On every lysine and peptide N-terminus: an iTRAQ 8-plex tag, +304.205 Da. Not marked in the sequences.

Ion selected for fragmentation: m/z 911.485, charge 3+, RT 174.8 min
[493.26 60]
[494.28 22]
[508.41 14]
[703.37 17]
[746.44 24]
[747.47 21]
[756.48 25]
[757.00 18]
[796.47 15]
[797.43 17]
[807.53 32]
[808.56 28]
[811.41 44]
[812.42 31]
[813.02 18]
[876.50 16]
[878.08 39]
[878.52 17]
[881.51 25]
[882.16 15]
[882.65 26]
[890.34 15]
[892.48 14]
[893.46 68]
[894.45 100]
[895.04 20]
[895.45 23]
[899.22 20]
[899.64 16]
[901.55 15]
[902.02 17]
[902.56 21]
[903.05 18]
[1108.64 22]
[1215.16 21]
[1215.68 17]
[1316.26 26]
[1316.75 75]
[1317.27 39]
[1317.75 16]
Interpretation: FFPYYVYNIIGGLDEEGK (possible, 60%)
Observed mass: 2731.433 Da
Matched peaks:
508.41	y2
756.48	b9^2
797.43	y12-H2O^2
813.02	b10^2
881.51	y5
1108.64	y8

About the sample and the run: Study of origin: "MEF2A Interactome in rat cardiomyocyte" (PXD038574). In terms of species, the sample is from Rattus norvegicus. Conditions of this sample: strain: Sprague Dawley; material: primary neonatal cardiomyocytes; treatment: anti-Flag immunoprecipitation; medium: DMEM/F12 with 10% fetal bovine serum; mixed conditions: 3 Flag-MEF2A transfected and 3 non-transfected control IPs. The digestion used trypsin. How were the spectra acquired? On Orbitrap Fusion, using CID. Low-resolution MS/MS; allow 0.5 m/z on fragment masses.